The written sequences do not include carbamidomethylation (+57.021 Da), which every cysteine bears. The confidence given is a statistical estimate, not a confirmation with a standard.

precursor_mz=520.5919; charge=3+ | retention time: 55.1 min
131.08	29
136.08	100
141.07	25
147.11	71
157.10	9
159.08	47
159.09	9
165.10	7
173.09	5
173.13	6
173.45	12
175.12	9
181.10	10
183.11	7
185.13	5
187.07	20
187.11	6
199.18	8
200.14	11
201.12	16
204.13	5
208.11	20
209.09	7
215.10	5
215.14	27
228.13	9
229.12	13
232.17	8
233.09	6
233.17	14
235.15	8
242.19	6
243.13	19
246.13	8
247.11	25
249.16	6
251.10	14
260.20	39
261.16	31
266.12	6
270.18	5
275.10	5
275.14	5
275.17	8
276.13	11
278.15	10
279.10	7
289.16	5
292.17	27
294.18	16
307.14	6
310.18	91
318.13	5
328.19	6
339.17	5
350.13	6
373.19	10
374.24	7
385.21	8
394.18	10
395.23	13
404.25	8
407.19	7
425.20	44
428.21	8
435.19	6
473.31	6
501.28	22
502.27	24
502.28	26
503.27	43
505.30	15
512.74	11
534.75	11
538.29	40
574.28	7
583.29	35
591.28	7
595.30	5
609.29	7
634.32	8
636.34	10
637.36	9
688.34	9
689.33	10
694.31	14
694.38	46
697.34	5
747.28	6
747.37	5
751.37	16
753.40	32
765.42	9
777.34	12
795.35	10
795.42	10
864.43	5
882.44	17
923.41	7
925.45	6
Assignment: GEYKTDTAGVIDYK (50%) / GEYKTDTAGVLDYK (50%)
These differ only by I and L, which have the same mass.
Precursor neutral mass: 1558.754 Da
Explained peaks (top candidate): 136.08 Y immonium, 147.11 y1, 159.08 a2, 187.07 b2, 228.13 int(AGV), 270.18 int(GVI), 292.17 y2-H2O, 310.18 y2, 318.13 int(TDT), 328.19 int(VID), 350.13 b3, 385.21 int(GVID), 407.19 y3-H2O, 425.20 y3, 538.29 y4, 637.36 y5, 694.31 b6, 694.38 y6, 765.42 y7, 777.34 b7-H2O, 795.35 b7, 923.41 b9

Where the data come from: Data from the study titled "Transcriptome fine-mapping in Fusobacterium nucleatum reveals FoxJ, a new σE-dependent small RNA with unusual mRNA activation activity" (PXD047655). Sample species: Fusobacterium nucleatum subsp. nucleatum ATCC 23726. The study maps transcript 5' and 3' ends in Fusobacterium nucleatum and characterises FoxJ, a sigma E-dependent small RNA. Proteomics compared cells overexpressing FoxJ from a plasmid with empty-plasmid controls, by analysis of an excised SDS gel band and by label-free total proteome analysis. The sample: strain: ATCC 23726; material: cells; genome: NZ_CP028109.1. Protein digestion was performed with trypsin. Spectra from Orbitrap Fusion, fragmentation method HCD.